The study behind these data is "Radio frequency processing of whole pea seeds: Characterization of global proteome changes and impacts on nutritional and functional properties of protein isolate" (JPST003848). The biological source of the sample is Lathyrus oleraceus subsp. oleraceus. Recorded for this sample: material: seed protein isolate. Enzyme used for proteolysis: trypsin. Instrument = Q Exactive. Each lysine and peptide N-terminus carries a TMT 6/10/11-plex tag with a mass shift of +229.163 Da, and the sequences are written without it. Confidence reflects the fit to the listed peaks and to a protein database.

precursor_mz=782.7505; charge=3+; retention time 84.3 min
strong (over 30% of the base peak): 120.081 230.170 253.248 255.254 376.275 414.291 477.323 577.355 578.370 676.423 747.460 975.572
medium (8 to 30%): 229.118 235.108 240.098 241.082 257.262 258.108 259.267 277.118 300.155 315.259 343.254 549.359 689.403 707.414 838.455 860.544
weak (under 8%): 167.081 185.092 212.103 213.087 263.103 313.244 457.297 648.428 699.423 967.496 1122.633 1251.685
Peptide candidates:
- LAYVAIDFEQEMETTK	99%
Mods: only the fixed ones; Elemental formula: C100[13C]8H170N20[15N]2O33S; Theoretical neutral mass: 2345.2230 Da; Mass error: +2.8 ppm; Explained intensity: 80%; Bond coverage: 15 of 15; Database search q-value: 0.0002; Protein: Actin (KIW84_015779, A0A9D5BRJ8); Residues: 218-233; Protein's organism: Pisum sativum; Precursor neutral mass: 2345.230 Da; Order not shown by the fragments: none
Peak labels:
120.081: Imm-F
229.118: internal ID
230.170: intact tag
235.108: internal AY
240.098: internal EQ-H2O
258.108: internal EQ
263.103: internal DF
277.118: internal FE
300.155: internal AID
315.259: a1
343.254: b1
376.275: y1
414.291: b2
477.323: y2
549.359: a3
577.355: b3
578.370: y3
648.428: a4
676.423: b4
689.403: y4-H2O
707.414: y4
747.460: b5
838.455: y5
860.544: b6
967.496: y6
975.572: b7
1122.633: b8
1251.685: b9